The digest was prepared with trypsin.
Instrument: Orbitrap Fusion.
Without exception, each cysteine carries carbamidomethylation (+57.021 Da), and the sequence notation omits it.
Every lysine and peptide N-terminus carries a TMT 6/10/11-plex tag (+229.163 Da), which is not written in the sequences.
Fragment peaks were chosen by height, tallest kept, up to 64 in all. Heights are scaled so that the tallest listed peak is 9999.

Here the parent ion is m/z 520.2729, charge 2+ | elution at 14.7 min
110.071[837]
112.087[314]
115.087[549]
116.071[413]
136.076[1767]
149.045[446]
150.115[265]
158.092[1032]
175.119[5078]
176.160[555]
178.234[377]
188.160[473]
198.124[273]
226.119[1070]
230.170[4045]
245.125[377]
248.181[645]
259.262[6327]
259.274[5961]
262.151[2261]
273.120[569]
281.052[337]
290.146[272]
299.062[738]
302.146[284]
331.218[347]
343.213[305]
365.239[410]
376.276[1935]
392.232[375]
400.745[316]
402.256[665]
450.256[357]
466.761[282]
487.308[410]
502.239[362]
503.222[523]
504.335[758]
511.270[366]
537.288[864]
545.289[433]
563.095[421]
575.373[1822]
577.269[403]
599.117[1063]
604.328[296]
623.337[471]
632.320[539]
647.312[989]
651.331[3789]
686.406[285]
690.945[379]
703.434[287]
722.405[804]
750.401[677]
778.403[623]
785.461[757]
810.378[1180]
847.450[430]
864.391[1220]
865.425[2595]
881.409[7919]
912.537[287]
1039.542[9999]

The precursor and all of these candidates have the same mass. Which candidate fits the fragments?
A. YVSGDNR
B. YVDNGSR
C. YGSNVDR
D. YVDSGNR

Selected: C, YGSNVDR. Matched fragment ions of the b and y series: 3 for A, 5 for B, 8 for C and 3 for D.

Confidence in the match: confident
Peak annotations:
* 175.119 = y1
* 290.146 = y2
* 647.312 = y6
* 450.256 = b2
* 537.288 = b3
* 651.331 = b4
* 750.401 = b5
* 865.425 = b6
* 158.092 = y1-NH3
* 273.120 = y2-NH3
* 365.239 = a1
* 623.337 = a4
* 722.405 = a5
* 511.270 = parent-H2O++
* 1039.542 = parent
* 112.087 = immonium R-NH3
* 136.076 = immonium Y
* 230.170 = whole tag